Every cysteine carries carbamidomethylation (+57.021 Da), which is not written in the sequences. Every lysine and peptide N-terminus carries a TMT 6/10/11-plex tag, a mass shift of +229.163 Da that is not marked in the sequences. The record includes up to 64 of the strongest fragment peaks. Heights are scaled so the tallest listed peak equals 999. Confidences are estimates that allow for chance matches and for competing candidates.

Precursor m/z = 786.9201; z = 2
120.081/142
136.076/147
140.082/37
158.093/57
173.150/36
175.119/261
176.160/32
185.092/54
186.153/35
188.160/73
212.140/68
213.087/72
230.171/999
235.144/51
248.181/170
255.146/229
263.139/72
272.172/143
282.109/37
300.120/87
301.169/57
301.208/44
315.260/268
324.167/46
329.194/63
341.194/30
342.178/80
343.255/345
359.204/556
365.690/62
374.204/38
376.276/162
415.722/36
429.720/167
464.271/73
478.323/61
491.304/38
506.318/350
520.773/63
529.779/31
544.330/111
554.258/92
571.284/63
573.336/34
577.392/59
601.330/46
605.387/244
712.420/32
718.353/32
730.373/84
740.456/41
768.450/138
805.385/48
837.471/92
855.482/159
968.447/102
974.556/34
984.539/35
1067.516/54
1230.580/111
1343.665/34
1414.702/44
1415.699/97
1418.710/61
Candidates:
#1 IYVYSFPDSPR (prob. 0.99)
PTMs: only the fixed ones
Share of listed intensity explained: 74%
Bond coverage: 9 of 10
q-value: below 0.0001
Protein: WD repeat domain phosphoinositide-interacting protein 4 (Wdr45, Q91VM3)
Taxon: Mus musculus
Observed mass: 1571.826 Da
Ions assigned: 120.081 F immonium | 136.076 Y immonium | 158.093 y1-17 | 175.119 y1 | 185.092 int SP | 213.087 int PD | 230.171 whole tag | 235.144 int YV-28 | 255.146 y2-17 | 263.139 int YV | 272.172 y2 | 282.109 int PDS-18 | 300.120 int PDS | 315.260 a1 | 341.194 y3-18 | 342.178 y3-17 | 343.255 b1 | 359.204 y3 | 478.323 a2 | 506.318 b2 | 554.258 y5-17 | 571.284 y5 | 577.392 a3 | 605.387 b3 | 718.353 y6 | 740.456 a4 | 768.450 b4 | 805.385 y7 | 837.471 b5-18 | 855.482 b5 | 968.447 y8 | 984.539 b6-18 | 1067.516 y9 | 1230.580 y10

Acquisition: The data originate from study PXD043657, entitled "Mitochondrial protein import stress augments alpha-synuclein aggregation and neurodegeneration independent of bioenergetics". The sample material stems from Mus musculus. Protein digestion was performed with trypsin. Mass spectrometer: Orbitrap Fusion Lumos.